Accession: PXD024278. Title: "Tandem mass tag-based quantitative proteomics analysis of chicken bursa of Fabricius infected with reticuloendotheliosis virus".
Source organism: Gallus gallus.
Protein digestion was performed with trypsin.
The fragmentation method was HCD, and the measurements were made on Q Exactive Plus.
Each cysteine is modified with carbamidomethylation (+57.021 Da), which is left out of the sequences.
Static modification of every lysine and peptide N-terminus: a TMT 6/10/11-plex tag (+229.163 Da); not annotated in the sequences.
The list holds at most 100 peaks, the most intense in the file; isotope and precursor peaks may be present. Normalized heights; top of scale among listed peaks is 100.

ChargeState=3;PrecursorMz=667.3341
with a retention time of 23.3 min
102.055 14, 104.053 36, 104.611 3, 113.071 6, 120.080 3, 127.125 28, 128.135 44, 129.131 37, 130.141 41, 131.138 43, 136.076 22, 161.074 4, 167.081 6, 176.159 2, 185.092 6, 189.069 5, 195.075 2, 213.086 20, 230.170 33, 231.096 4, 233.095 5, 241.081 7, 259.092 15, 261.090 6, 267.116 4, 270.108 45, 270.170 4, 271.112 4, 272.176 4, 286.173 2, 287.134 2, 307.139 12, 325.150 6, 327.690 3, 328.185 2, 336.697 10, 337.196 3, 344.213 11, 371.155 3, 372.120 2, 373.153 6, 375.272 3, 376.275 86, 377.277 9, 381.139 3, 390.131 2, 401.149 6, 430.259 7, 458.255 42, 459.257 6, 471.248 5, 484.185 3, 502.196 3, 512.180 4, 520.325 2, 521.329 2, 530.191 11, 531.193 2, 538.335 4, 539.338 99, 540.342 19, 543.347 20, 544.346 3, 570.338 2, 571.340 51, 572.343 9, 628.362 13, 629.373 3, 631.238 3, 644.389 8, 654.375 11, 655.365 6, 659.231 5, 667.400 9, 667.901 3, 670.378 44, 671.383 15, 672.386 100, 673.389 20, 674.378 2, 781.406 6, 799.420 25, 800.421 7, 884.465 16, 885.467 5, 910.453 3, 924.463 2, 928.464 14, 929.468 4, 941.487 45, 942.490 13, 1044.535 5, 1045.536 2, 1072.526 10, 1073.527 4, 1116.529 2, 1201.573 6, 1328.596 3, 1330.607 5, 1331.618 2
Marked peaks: 376.275 is y1 +K; 539.338 is y2 +Y; 270.170 is y2²⁺; 670.378 is y3 +M; 799.420 is y4 +E; 928.464 is y5 +E; 1116.529 is y7 +GM; 1328.596 is y9 +PD; 344.213 is b1 +N; 458.255 is b2 +N; 571.340 is b3 +I; 672.386 is b4 +T; 884.465 is b6 +PD; 941.487 is b7 +G; 1072.526 is b8 +M; 1201.573 is b9 +E; 1330.607 is b10 +E; 521.329 is y2-H2O; 781.406 is y4-H2O; 910.453 is y5-H2O; 654.375 is b4-H2O; 655.365 is b4-NH3; 924.463 is b7-NH3; 430.259 is a2; 543.347 is a3; 644.389 is a4; 1044.535 is a8; 161.074 is internal-GM-CO; 185.092 is internal-PD-CO; 189.069 is internal-GM; 213.086 is internal-PD; 231.096 is internal-EE-CO; 233.095 is internal-ME-CO; 241.081 is internal-EE-H2O; 259.092 is internal-EE; 261.090 is internal-ME; 270.108 is internal-PDG; 371.155 is internal-TPDG; 372.120 is internal-MEE-H2O; 390.131 is internal-MEE; 401.149 is internal-PDGM; 530.191 is internal-PDGME; 659.231 is internal-PDGMEE; 102.055 is imm(E); 104.053 is imm(M); 136.076 is imm(Y); 230.170 is whole tag; 127.125 is reporter ion; 128.135 is reporter ion; 129.131 is reporter ion; 130.141 is reporter ion; 131.138 is reporter ion; 271.112 is internal-PDG+i; 377.277 is y1+i; 459.257 is b2+i; 531.193 is internal-PDGME+i; 540.342 is y2+i; 544.346 is a3+i; 572.343 is b3+i; 671.383 is y3+i; 673.389 is b4+i; 800.421 is y4+i; 885.467 is b6+i; 929.468 is y5+i; 942.490 is b7+i; 1045.536 is a8+i; 1073.527 is b8+i; 1331.618 is b10+i
Possible peptides: {"NNITPDGMEEMYK": "very strong, 99%"}
Mass error: +0.4 ppm
Explained intensity: 90%
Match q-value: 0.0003
Species: Gallus gallus
Observed mass: 1998.980 Da